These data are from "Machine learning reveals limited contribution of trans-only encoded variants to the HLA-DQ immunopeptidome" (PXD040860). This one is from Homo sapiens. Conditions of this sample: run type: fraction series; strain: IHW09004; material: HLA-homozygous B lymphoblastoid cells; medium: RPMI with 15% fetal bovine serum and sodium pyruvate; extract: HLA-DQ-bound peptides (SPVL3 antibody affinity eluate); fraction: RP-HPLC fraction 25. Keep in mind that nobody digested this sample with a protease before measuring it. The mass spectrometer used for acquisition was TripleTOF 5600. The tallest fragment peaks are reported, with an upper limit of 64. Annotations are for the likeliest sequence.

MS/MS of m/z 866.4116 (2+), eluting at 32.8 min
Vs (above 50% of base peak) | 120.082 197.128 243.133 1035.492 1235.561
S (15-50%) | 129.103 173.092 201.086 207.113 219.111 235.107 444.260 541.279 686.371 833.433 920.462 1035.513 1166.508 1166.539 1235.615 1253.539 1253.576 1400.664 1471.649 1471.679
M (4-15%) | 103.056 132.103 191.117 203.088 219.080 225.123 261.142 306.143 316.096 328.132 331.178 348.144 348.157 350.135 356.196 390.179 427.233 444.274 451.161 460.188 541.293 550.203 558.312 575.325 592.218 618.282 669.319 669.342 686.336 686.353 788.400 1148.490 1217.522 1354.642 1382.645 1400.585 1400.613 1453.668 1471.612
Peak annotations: 132.103 = y(1)+ +I, 261.142 = y(2)+ +E, 331.178 = b(3)+ +KMA, 444.260 = b(4)+ +L, 558.312 = b(5)+ +N, 686.371 = b(6)+ +Q, 833.433 = b(7)+ +F, 920.462 = b(8)+ +S, 1035.492 = b(9)+ +D, 1166.539 = b(10)+ +M, 1253.576 = b(11)+ +S, 1400.613 = b(12)+ +F, 1471.679 = b(13)+ +A, 243.133 = y(2)-H2O+, 427.233 = b(4)-NH3+, 541.279 = b(5)-NH3+, 669.342 = b(6)-NH3+, 1148.490 = b(10)-H2O+, 1235.561 = b(11)-H2O+, 618.282 = b(11)-H2O++, 1382.645 = b(12)-H2O+, 1453.668 = b(13)-H2O+, 173.092 = AE-CO internal, 191.117 = FA-CO internal, 201.086 = AE internal, 203.088 = MA internal, 207.113 = FS-CO internal, 219.080 = MS internal, 219.111 = FA internal, 235.107 = FS internal, 306.143 = SFA internal, 348.157 = FAE internal, 350.135 = FSD internal, 356.196 = LNQ internal, 390.179 = NQF internal, 120.082 = F immonium
Suggested sequence: KMALNQFSDMSFAEI
ID confidence: 0.99
Could also be: none found
Chemical formula: C76H118N18O24S2; Precursor mass error: +4.5 ppm; Intensity explained: 68%; From protein: Pro-cathepsin H (CTSH, P09668); Position in protein: 76-90; Precursor neutral mass: 1730.809 Da